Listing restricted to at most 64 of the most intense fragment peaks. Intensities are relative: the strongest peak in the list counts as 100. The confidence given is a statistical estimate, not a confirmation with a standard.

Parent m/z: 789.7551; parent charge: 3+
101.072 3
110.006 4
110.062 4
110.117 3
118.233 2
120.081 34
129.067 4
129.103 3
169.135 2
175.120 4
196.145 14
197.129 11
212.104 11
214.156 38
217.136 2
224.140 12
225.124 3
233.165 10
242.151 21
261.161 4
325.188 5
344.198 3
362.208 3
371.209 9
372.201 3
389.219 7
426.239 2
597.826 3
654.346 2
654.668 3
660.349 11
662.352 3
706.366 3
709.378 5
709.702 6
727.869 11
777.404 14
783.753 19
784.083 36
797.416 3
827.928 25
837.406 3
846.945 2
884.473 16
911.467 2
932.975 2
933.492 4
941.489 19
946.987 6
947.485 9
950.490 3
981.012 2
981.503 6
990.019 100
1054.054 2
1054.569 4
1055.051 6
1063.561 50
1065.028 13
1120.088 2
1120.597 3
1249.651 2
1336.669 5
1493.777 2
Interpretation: QIFPNLTVMENLLMGAYTRR
Confidence: high, 99%
Modifications: none | Chemical formula: C105H171N29O29S2 | Explained intensity: 81% | Cleavages seen: 11 of 19 | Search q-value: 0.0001 | Precursor neutral mass: 2366.243 Da
Interpreted peaks:
101.072 3 a1
110.006 4 n/a
110.062 4 n/a
110.117 3 n/a
118.233 2 n/a
120.081 34 F immonium
129.067 4 int(GA)
129.103 3 n/a
169.135 2 n/a
175.120 4 y1
196.145 14 n/a
197.129 11 n/a
212.104 11 int(PN)
214.156 38 a2
217.136 2 n/a
224.140 12 b2-H2O
225.124 3 b2-NH3
233.165 10 int(IF-CO)
242.151 21 b2
261.161 4 int(IF)
325.188 5 int(PNL)
344.198 3 n/a
362.208 3 n/a
371.209 9 b3-H2O
372.201 3 n/a
389.219 7 b3
426.239 2 int(PNLT)
597.826 3 y10^2
654.346 2 n/a
654.668 3 n/a
660.349 11 y17^3
662.352 3 y11^2
706.366 3 y6-NH3
709.378 5 n/a
709.702 6 n/a
727.869 11 y12^2
777.404 14 y13^2
783.753 19 parent-H2O^3
784.083 36 parent-NH3^3
797.416 3 b7-NH3
827.928 25 y14^2
837.406 3 y7-NH3
846.945 2 n/a
884.473 16 y15^2
911.467 2 n/a
932.975 2 y16-NH3^2
933.492 4 n/a
941.489 19 y16^2
946.987 6 n/a
947.485 9 n/a
950.490 3 y8-NH3
981.012 2 y17-H2O^2
981.503 6 y17-NH3^2
990.019 100 y17^2
1054.054 2 n/a
1054.569 4 n/a
1055.051 6 y18-NH3^2
1063.561 50 y18^2
1065.028 13 n/a
1120.088 2 y19^2
1120.597 3 y19^2+i
1249.651 2 n/a
1336.669 5 n/a
1493.777 2 n/a

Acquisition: The biological source of the sample is Desulfofundulus sp. TPOSR. The sample: strain: TPOSR (DSM 110707); genome: GCF_011393055.1; material: cells; treatment: lactate (20 mM) as electron donor; time: mid-exponential phase. The protease here was trypsin. Acquisition details: instrument Orbitrap Exploris 480, fragmentation HCD.